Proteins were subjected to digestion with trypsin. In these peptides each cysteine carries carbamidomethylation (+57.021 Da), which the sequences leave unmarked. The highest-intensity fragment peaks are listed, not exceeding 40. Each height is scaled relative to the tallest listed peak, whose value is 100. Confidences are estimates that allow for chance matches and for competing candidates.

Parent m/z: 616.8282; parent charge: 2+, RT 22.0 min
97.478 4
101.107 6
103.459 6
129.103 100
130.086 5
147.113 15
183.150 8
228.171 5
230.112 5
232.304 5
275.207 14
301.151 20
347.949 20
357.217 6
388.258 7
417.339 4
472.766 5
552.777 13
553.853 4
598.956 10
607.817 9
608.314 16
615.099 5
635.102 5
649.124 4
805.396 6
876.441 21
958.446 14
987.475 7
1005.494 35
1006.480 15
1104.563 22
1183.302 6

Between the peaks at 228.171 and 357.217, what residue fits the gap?
They sit 129.046 apart, and that matches glutamate (E) (residue mass 129.043).

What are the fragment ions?
- y(1), 147.113
- y(2), 275.207
- y(7), 805.396
- y(8), 876.441
- y(9), 1005.494
- y(10), 1104.563
- y(10)(2+), 552.777
- b(2), 228.171
- b(3), 357.217
- b(9), 958.446
- y(1)-18, 129.103
- y(1)-17, 130.086
- y(9)-18, 987.475
- a(1), 101.107
- prec-18(2+), 607.817
- prec-17(2+), 608.314

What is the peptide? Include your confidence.
#1 KVEAQEGSEKK [99%]

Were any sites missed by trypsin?
Total missed: 2 (after K1 and K10).

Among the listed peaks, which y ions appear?
y1, y2, y7, y8, y9 and y10.

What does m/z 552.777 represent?
mz=552.777; ion=y(10)(2+); description=the last 10 residues (VEAQEGSEKK), charge 2+

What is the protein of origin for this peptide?
Small ribosomal subunit protein uS19 (rpsS, P66493), residues 18 to 28.